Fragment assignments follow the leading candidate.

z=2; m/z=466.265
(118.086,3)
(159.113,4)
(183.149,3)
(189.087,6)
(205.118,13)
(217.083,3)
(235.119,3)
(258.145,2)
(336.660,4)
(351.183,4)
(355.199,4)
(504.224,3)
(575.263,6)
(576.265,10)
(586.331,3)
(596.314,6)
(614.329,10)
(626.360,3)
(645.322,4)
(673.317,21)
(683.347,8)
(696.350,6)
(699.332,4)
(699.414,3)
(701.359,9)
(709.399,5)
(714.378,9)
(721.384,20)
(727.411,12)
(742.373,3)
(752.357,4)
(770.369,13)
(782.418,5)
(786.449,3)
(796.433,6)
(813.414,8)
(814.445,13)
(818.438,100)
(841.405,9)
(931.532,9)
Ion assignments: 818.438: y_8; 721.384: y_7; 814.445: b_8; 205.118: y_2; 727.411: b_7; 614.329: PARSTT internal; 189.087: ST internal; 796.433: b_8-H2O; 709.399: b_7-H2O; 355.199: b_7-H2O++; 699.414: a_7; 786.449: a_8; 118.086: y_1; 183.149: a_2; 626.360: b_6
Match: LPARSTTSV
Confidence: 0.99
Modified residues: none; Chemical formula: C39H70N12O14; Calculated mass: 930.5134 Da; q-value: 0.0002; Source protein: Mucin-12 (MUC12, Q9UKN1); Organism: Homo sapiens; Residues whose order the peaks leave open: A3-T6

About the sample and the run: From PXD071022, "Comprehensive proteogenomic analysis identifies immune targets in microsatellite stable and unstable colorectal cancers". Source organism: Homo sapiens. Experimental condition: material: primary tumor tissue (large intestine); clinical group: mucinous adenocarcinoma; extract: HLA class I peptides (W6/32 immunoprecipitation). These peptides were analyzed without prior protease digestion. The mass spectrometer used for acquisition was Orbitrap Ascend.